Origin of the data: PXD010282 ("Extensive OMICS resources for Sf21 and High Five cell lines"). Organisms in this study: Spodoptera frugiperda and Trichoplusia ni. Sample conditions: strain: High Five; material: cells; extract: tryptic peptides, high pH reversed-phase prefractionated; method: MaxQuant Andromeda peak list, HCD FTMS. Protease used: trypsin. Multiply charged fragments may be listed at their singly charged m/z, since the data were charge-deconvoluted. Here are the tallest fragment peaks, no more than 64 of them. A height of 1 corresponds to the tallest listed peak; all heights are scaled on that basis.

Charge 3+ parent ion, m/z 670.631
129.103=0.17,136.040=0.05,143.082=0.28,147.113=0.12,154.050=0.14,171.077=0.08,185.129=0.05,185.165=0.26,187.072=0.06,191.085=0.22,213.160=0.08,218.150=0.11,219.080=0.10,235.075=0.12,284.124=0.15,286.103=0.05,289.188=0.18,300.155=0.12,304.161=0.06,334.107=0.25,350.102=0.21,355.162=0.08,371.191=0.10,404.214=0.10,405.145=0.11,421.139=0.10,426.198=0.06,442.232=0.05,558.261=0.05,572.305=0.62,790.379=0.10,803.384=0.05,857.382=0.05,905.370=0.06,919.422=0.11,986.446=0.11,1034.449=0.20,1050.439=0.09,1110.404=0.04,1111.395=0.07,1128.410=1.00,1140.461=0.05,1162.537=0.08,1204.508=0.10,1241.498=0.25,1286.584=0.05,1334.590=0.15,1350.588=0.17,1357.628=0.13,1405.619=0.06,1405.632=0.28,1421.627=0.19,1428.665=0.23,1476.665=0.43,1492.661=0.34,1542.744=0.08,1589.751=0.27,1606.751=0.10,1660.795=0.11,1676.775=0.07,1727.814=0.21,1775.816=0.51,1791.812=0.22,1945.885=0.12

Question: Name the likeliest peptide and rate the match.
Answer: SM(+15.99)DALAAGDKDESMPADAAK
Conf.: firm

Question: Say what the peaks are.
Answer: {"y6": 572.305, "y18": 1775.816, "y15": 1476.665, "y14": 1405.632, "y16": 1589.751, "internal M(+15.99)DA": 334.107, "b3": 350.102, "y10": 1034.449, "y3": 289.188, "y1-H2O": 129.103, "internal PAD": 284.124, "y13": 1334.590, "internal DAL": 300.155, "y1": 147.113, "b2": 235.075, "y17": 1660.795, "y2": 218.150, "y9": 919.422, "y8": 790.379, "b4": 421.139, "internal DALA": 371.191, "y4": 404.214, "internal PADA": 355.162, "y11": 1162.537, "b2-CH4SO": 171.077, "internal PADAA": 426.198, "b3-CH4SO": 286.103}

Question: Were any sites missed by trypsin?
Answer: Cleavage was missed after K10, for a total of 1.

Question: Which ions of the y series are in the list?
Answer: y1, y2, y3, y4, y6, y8, y9, y10, y11, y13, y14, y15, y16, y17 and y18.

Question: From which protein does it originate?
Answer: Protein 4.1 homolog isoform X1 (LOC113494423, A0A7E5VJS5, Trichoplusia ni), residues 366 to 385.

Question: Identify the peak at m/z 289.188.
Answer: At m/z 289.188 the ion is y3, which denotes the last 3 residues (AAK), charge 1+.